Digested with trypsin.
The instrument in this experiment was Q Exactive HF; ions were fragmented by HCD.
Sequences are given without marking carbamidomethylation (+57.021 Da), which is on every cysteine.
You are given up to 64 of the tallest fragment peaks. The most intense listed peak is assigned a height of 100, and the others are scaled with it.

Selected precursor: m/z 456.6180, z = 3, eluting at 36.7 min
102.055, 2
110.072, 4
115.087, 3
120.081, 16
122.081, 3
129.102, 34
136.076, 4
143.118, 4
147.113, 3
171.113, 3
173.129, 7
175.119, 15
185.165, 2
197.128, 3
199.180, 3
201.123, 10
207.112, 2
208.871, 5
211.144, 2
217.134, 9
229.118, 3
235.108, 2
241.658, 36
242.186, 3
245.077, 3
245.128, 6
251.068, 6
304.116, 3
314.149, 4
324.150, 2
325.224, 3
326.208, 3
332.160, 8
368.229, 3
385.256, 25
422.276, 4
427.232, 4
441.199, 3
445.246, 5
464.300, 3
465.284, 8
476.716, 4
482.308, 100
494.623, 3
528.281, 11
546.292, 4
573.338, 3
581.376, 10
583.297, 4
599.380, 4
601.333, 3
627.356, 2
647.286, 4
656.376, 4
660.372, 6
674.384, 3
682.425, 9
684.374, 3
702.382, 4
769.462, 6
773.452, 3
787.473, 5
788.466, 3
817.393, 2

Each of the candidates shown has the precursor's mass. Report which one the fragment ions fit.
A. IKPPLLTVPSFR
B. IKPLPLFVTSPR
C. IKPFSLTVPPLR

C. Matching the b and y ions to the spectrum gives 2 for A, 2 for B and 9 for C.

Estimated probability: 99%
Ions assigned: F immonium at 120.081, int(SL-28) at 173.129, y1 at 175.119, int(VP) at 197.128, int(SL) at 201.123, int(FS-28) at 207.112, int(PL) at 211.144, int(PF-28) at 217.134, int(FS) at 235.108, y4^2+ at 241.658, b2 at 242.186, int(PF) at 245.128, int(PFS-18) at 314.149, int(PFS) at 332.160, y3-17 at 368.229, y3 at 385.256, int(PFSL) at 445.246, y4-18 at 464.300, y4-17 at 465.284, y4 at 482.308, int(PFSLT) at 546.292, b5 at 573.338, y5 at 581.376, y6 at 682.425, b7-18 at 769.462, b7 at 787.473